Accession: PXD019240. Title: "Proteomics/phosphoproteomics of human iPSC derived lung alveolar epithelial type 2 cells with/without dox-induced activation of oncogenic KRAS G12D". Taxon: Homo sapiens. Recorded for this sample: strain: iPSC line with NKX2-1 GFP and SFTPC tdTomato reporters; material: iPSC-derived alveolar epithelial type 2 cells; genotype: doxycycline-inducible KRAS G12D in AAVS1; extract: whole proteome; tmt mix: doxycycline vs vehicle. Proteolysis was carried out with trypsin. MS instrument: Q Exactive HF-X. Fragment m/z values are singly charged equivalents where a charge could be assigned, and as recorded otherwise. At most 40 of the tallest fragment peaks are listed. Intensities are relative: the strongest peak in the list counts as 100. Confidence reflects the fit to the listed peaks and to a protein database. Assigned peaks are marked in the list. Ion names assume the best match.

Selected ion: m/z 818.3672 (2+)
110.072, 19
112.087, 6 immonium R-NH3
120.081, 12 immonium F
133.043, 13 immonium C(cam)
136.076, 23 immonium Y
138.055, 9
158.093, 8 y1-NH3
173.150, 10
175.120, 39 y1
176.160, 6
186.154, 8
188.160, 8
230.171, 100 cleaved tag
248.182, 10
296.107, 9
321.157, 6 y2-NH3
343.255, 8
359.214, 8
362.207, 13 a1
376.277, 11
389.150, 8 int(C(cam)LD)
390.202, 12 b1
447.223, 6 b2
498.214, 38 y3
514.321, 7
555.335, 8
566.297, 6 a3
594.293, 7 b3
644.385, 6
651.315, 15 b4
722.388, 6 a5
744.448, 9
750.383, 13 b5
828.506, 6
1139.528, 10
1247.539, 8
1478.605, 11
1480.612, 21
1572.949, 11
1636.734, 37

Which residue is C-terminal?
Arginine (R)

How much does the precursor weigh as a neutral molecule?
Computed: 1634.720 Da. Method: (m/z − 1.00728) × 2.

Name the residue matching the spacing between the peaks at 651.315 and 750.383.
Here the gap is 99.068, a match for valine (V) with its residue mass of 99.068.

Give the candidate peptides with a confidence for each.
(tmt)-C(cam)GFGVC(cam)LDC(cam)YR
Chance of being right: 0.99